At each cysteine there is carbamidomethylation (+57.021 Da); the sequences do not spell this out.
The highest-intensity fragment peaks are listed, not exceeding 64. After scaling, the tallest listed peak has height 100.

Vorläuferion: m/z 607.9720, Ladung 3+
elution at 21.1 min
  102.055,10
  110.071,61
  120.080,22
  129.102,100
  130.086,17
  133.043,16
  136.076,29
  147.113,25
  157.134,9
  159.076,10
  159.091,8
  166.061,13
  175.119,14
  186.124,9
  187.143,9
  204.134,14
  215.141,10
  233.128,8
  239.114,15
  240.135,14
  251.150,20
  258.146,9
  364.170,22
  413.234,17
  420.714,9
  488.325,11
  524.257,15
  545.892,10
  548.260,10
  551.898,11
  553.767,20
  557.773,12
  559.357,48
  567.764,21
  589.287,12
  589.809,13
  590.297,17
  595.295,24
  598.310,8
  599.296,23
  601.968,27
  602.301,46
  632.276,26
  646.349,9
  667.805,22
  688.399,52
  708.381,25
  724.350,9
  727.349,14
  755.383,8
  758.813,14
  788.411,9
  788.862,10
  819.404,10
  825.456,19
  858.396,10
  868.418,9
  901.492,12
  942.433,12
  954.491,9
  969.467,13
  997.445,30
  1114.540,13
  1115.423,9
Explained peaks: 175.12 = y1, 488.33 = y4, 559.36 = y5, 688.40 = y6, 825.46 = y7, 413.23 = y7 2+, 954.49 = y8, 1114.54 = y9, 557.77 = y9 2+, 524.26 = b4, 595.30 = b5, 708.38 = b6, 868.42 = b7, 997.45 = b8, 567.76 = b9 2+, 632.28 = b10 2+, 667.81 = b11 2+, 724.35 = b12 2+, 601.97 = parent-H2O 3+, 602.30 = parent-NH3 3+, 239.11 = internal HT, 102.06 = imm. E, 110.07 = imm. H, 133.04 = imm. C(cam)
First choice: RHTEAICEHEALLSR (0.99)
Molecular formula: C75H124N26O25S
Error: -0.5 ppm
Explained intensity: 47%
Bonds covered: 10 of 14
Measured neutral mass: 1820.894 Da

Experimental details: The sample: run type: standard. The experiment used HCD for fragmentation. Source: synthetic peptides.